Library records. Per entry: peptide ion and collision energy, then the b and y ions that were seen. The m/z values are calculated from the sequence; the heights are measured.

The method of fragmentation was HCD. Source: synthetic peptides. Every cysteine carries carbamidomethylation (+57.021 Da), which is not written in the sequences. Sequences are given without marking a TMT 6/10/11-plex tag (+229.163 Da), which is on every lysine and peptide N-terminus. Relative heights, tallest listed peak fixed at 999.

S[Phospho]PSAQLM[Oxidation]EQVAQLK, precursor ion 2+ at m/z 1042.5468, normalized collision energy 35
1. 376.2757|999 "y1+"
2. 397.1686|819 "b1+"
3. 489.3598|380 "y2+"
4. 617.4184|320 "y3+"
5. 652.2905|70 "b4+"
6. 688.4555|480 "y4+"
7. 780.3491|170 "b5+"
8. 787.5239|160 "y5+"
9. 893.4331|90 "b6+"
10. 915.5825|110 "y6+"
11. 1044.6251|150 "y7+"
12. 1191.6605|60 "y8+"
13. 1304.7445|60 "y9+"
14. 1687.9250|60 "y13+"

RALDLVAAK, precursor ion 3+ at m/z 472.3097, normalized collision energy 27
1. 259.6786|20 "y3++"
2. 309.2128|10 "y4++"
3. 343.2133|999 "b4++"
4. 376.2757|100 "y1+"
5. 399.7554|170 "b5++"
6. 447.3128|180 "y2+"
7. 449.2896|340 "b6++"
8. 484.8082|220 "b7++"
9. 518.3500|300 "y3+"
10. 520.3267|50 "b8++"
11. 617.4184|50 "y4+"
12. 685.4194|10 "b4+"
13. 730.5024|150 "y5+"
14. 798.5035|20 "b5+"
15. 897.5719|20 "b6+"

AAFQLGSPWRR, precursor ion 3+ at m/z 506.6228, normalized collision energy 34
1. 166.1137|20 "y2++"
2. 175.1190|689 "y1+"
3. 301.2073|100 "b1+"
4. 307.6797|330 "y4++"
5. 331.2201|30 "y2+"
6. 351.1957|120 "y5++"
7. 372.2444|509 "b2+"
8. 379.7065|130 "y6++"
9. 436.2485|110 "y7++"
10. 500.2778|150 "y8++"
11. 517.2994|60 "y3+"
12. 519.3129|869 "b3+"
13. 573.8120|70 "y9++"
14. 609.3306|160 "y10++"
15. 614.3521|230 "y4+"
16. 647.3714|999 "b4+"
17. 672.3747|480 "b10++"
18. 701.3842|60 "y5+"
19. 758.4056|170 "y6+"
20. 760.4555|90 "b5+"
21. 817.4769|120 "b6+"
22. 871.4897|40 "y7+"
23. 904.5090|110 "b7+"

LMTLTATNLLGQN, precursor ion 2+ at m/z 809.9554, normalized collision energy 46
1. 133.0608|150 "y1+"
2. 261.1194|50 "y2+"
3. 318.1408|30 "y3+"
4. 343.2543|549 "b1+"
5. 474.2948|589 "b2+"
6. 575.3424|999 "b3+"
7. 688.4265|789 "b4+"
8. 789.4742|589 "b5+"
9. 860.5113|240 "b6+"
10. 961.5590|180 "b7+"
11. 1075.6019|110 "b8+"

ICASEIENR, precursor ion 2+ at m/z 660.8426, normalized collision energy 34
1. 175.1190|80 "y1+"
2. 289.1619|210 "y2+"
3. 343.2543|90 "b1+"
4. 503.2849|20 "b2+"
5. 531.2885|40 "y4+"
6. 574.3220|20 "b3+"
7. 661.3541|999 "b4+"
8. 790.3967|60 "b5+"
9. 818.4003|10 "y7+"
10. 903.4807|20 "b6+"
11. 978.4309|40 "y8+"
12. 1032.5233|40 "b7+"
13. 1146.5663|10 "b8+"